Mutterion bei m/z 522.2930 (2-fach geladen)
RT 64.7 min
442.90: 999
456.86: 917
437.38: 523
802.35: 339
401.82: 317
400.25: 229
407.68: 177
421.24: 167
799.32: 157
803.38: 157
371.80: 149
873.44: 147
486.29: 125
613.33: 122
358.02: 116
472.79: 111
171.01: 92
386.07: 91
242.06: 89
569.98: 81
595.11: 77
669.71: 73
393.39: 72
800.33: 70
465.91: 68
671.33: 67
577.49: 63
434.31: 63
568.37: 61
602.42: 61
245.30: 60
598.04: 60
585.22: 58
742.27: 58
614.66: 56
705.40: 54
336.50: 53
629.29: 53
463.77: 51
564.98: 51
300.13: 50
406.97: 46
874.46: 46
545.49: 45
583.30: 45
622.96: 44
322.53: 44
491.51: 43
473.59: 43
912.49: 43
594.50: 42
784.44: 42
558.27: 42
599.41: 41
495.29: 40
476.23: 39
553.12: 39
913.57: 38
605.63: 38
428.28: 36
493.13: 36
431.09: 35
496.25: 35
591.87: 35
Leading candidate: VAAPHHWLL - 0.99
Elemental formula: C51H74N14O10 | Calculated mass: 1042.5712 Da | Explained intensity: 48% | Peptide ends: one end was not made by the enzyme | Residues whose order the peaks leave open: none
Ions assigned: 171.01 (b2), 242.06 (b3), 400.25 (b7++), 401.82 (y6++), 437.38 (y7++), 456.86 (b8++), 472.79 (y8++), 476.23 (b5), 585.22 (a6), 613.33 (b6), 705.40 (y5), 799.32 (b7), 800.33 (b7 13C), 802.35 (y6), 803.38 (y6 13C), 873.44 (y7), 874.46 (y7 13C), 912.49 (b8)

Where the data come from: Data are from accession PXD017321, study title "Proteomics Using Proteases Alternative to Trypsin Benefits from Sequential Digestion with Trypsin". Derived from Schizosaccharomyces pombe OY26. Sample conditions: strain: oy26; material: whole cell lysate; extract: in-gel digest with AspN. The sample was digested using Asp-N. Recorded with CID fragmentation (instrument: LTQ Orbitrap Elite). MS2 resolution: low (0.5 m/z tolerance).